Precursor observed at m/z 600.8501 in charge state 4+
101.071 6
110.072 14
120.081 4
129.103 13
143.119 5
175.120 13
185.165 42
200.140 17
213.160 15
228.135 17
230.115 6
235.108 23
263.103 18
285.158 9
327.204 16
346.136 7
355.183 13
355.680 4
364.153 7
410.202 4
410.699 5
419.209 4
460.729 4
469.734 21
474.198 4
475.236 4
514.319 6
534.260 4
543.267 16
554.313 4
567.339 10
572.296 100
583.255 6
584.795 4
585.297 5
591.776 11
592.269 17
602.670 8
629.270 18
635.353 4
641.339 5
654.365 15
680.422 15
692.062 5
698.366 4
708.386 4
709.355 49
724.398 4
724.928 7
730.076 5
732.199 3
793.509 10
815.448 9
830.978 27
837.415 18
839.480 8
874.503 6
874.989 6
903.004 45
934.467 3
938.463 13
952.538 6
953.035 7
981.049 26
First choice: VINLGVGSPDRPPAPHIIAALHR [99%]
Mods: none; Precursor mass error: +6.8 ppm; Intensity explained: 38%; From protein: Aminotransferase (SAMN02745219_00355, A0A1M6B9D4); Protein positions: 32-54; Order taken from the database: V1-I2, P9-D10, R11-A14, P15-H16, A20-H22
Labelled peaks: 110.072: immonium H, 175.120: y1, 185.165: a2, 213.160: b2, 285.158: int. NLG, 327.204: b3, 514.319: y9(2+), 554.313: y15(3+), 567.339: y5, 635.353: y18(3+), 654.365: y19(3+), 680.422: y6, 692.062: y20(3+), 724.928: y13(2+), 730.076: y21(3+), 793.509: y7, 830.978: y15(2+), 874.503: y16(2+), 903.004: y17(2+), 952.538: y18(2+), 953.035: b19(2+), 981.049: y19(2+)

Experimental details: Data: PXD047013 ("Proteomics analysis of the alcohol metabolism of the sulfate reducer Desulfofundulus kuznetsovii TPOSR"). Organism of origin: Desulfofundulus sp. TPOSR. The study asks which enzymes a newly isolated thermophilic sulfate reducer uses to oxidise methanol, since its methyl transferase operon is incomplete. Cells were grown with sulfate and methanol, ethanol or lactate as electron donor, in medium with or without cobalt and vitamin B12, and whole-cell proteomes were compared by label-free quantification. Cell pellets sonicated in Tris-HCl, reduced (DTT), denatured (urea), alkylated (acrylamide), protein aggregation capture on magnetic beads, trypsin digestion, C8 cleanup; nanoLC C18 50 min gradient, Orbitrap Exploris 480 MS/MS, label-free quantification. Sample conditions: strain: TPOSR (DSM 110707); genome: GCF_011393055.1; material: cells; treatment: lactate (20 mM) as electron donor; time: mid-exponential phase. Protease for the digest: trypsin. For these measurements the instrument was Orbitrap Exploris 480 and fragmentation was done by HCD.